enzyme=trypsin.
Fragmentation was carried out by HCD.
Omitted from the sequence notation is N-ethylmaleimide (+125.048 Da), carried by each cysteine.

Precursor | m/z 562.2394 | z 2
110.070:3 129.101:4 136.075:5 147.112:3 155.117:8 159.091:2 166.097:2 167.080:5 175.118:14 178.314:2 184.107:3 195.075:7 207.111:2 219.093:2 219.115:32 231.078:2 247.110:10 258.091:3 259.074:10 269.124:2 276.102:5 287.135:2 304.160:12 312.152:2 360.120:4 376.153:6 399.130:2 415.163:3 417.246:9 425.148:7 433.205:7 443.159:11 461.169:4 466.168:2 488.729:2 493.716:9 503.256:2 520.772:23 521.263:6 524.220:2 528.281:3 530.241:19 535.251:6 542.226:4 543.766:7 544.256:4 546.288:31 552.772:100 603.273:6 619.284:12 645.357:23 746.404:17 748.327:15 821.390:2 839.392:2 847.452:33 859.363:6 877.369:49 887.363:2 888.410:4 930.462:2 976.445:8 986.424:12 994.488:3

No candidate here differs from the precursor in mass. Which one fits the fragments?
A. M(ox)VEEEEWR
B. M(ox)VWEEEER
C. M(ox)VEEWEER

Selected: C, M(ox)VEEWEER.

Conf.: confident, 99%
What each peak is:
y1: 175.118
y2: 304.160
y3: 433.205
y4: 619.284
y5: 748.327
y6: 877.369
y7: 976.445
y7++: 488.729
b2: 247.110
b3: 376.153
y2-NH3: 287.135
y6-H2O: 859.363
a2: 219.115
p-CH4SO++: 530.241
W immonium: 159.091